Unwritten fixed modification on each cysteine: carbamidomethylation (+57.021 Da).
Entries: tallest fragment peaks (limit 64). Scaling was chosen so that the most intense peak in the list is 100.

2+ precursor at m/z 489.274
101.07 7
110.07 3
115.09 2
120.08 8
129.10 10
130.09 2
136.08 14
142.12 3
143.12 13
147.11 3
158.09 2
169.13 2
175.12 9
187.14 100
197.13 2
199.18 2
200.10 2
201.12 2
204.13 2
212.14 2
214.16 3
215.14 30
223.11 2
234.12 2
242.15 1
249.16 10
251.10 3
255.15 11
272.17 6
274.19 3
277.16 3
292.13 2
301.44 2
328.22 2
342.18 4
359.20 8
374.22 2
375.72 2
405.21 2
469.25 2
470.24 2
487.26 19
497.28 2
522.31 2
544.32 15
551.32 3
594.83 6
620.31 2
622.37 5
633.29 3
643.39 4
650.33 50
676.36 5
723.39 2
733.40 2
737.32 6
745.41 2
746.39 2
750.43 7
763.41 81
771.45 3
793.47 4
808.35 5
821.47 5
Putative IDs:
1. TIIYQSPR (prob. 0.99)
From protein: Uncharacterized protein (LOC102148236, A0A9L0RG39) | Protein's organism: Equus caballus | Measured neutral mass: 976.533 Da
Fragment assignments: imm. Q 101.07, imm. Y 136.08, y1-NH3 158.09, y1 175.12, a2 187.14, b2-H2O 197.13, b2 215.14, internal-IY-CO 249.16, y2-NH3 255.15, y2 272.17, internal-IY 277.16, internal-YQ 292.13, b3 328.22, y3-NH3 342.18, y3 359.20, internal-IYQ 405.21, y4-H2O 469.25, y4-NH3 470.24, y4 487.26, y5-NH3 633.29, y5 650.33, y6-H2O 745.41, y6-NH3 746.39, y6 763.41
Further peaks fit a co-eluting peptide: TRPPVAAGAVGLAQR, 3+, precursor 488.62. Ions: y3 374.22, y5 544.32, b6 622.37, y6 643.39, b8 750.43, b9 821.47

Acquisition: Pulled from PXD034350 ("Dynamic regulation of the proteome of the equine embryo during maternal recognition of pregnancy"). The origin of the sample is Equus caballus. Digest: trypsin. MS2 spectra: HCD, acquired on Q Exactive HF.